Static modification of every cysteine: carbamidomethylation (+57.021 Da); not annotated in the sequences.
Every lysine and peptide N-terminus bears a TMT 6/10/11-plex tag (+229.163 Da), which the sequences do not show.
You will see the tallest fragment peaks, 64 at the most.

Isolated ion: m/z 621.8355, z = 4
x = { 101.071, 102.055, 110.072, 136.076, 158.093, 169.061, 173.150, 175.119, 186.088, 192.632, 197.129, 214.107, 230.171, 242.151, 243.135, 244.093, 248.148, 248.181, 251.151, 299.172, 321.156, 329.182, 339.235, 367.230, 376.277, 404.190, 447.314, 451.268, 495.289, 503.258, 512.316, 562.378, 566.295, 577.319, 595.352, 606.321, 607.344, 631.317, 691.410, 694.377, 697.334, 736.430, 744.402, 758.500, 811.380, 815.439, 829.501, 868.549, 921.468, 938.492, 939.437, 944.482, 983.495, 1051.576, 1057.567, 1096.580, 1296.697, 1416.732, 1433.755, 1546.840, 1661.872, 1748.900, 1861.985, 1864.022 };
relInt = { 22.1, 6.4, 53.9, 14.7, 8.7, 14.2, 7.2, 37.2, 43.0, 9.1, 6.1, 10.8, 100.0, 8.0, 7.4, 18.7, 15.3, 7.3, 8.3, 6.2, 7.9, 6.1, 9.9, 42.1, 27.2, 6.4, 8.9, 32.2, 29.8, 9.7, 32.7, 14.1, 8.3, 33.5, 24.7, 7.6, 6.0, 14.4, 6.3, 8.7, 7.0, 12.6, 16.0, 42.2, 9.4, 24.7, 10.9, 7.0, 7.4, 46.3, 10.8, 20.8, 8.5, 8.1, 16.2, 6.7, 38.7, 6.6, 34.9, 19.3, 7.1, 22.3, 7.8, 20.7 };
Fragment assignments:
* 175.119 = y1
* 451.268 = y3
* 566.295 = y4
* 697.334 = y5
* 811.380 = y6
* 939.437 = y7
* 1296.697 = y8
* 1433.755 = y9
* 1546.840 = y10
* 1661.872 = y11
* 1748.900 = y12
* 1861.985 = y13
* 367.230 = b1
* 495.289 = b2
* 248.148 = b2^2+
* 736.430 = b4
* 938.492 = b6
* 1051.576 = b7
* 158.093 = y1-NH3
* 321.156 = y2-NH3
* 1416.732 = y9-NH3
* 606.321 = b3-NH3
* 921.468 = b6-NH3
* 339.235 = a1
* 595.352 = a3
* 242.151 = internal-QL
* 251.151 = internal-LH
* 329.182 = internal-QLS
* 101.071 = immonium Q
* 110.072 = immonium H
* 136.076 = immonium Y
* 230.171 = tag ion
Match: HQQLSDLHKQNMDIYR (99%)
Modifications: only the fixed ones
Theoretical neutral mass: 2483.3109 Da
Mass error: +0.8 ppm
Explained intensity: 59%
Cleavages seen: 14 of 15
Precursor neutral mass: 2483.313 Da
Order not shown by the fragments: I14-Y15

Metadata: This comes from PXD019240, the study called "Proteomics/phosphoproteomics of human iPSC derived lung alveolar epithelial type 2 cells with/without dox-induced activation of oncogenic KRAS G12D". The specimen is from Homo sapiens. Experimental condition: strain: iPSC line with NKX2-1 GFP and SFTPC tdTomato reporters; material: iPSC-derived alveolar epithelial type 2 cells; genotype: doxycycline-inducible KRAS G12D in AAVS1; extract: whole proteome; tmt mix: doxycycline vs vehicle. Digestion enzyme: trypsin. The instrument used was Q Exactive HF-X. Charge deconvolution was applied to those fragments whose charge was readable.